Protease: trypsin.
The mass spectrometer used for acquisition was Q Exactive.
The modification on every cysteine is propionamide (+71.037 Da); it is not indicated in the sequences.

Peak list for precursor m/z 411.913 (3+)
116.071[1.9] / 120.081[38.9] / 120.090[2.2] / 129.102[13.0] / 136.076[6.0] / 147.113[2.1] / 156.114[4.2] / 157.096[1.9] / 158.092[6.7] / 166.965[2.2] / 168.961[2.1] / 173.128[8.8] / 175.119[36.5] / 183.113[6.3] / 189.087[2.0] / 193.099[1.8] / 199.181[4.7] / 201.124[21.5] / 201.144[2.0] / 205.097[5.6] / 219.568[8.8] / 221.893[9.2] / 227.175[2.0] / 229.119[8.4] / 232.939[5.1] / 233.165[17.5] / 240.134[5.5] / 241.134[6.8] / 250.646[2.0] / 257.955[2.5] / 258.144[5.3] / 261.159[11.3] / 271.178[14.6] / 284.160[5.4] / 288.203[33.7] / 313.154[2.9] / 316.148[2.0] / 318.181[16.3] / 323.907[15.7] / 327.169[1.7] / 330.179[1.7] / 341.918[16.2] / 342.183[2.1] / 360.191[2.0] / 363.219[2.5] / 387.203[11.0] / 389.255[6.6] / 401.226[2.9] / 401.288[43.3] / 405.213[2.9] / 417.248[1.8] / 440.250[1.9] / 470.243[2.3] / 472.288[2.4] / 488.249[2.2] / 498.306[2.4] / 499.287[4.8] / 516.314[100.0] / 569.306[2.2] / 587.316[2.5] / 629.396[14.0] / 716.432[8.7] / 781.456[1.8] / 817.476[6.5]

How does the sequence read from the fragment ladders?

Taking the precursor at m/z 411.913 with its charge of 3+, we get a neutral mass of 1232.717 Da.

The y series is read from the C-terminus and starts from water plus a proton (19.018):
y1 175.119: +156.101 = R
y2 288.203: +113.084 = L/I
y3 401.288: +113.085 = L/I
y4 516.314: +115.026 = D
y5 629.396: +113.082 = L/I
y6 716.432: +87.036 = S
y7 817.476: +101.044 = T
Between the last y ion and the whole peptide (MH+): 416.25 = an unread stretch

b ions read from the N-terminal end; the starting point is a proton (1.007):
b2 261.159: +260.152 = perhaps F + L/I (order unknown)
b3 318.181: +57.022 = G
b4 417.248: +99.067 = V

Result: {260.152}GVTSLDLLR, incomplete where a mass is shown. Read L as L or I.

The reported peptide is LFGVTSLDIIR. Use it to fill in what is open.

260.152: LF, 260.152 by calculation
Peptide mass: 1232.713 Da (calculated).

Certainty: 0.99
Fragment assignments: 120.08 = imm. F | 129.10 = int. GV-CO | 157.10 = int. GV | 158.09 = y1-NH3 | 173.13 = int. VT-CO | 175.12 = y1 | 183.11 = int. VT-H2O | 189.09 = int. TS | 199.18 = int. II-CO | 201.12 = int. VT | 201.14 = y3++ | 205.10 = int. FG | 227.18 = int. II | 229.12 = int. LD | 233.17 = a2 | 240.13 = int. GVT-H2O | 258.14 = int. GVT | 261.16 = b2 | 271.18 = y2-NH3 | 288.20 = y2 | 316.15 = int. SLD | 318.18 = b3 | 389.26 = a4 | 401.29 = y3 | 405.21 = int. FGVT | 417.25 = b4 | 498.31 = y4-H2O | 499.29 = y4-NH3 | 516.31 = y4 | 587.32 = b6-H2O | 629.40 = y5 | 716.43 = y6 | 817.48 = y7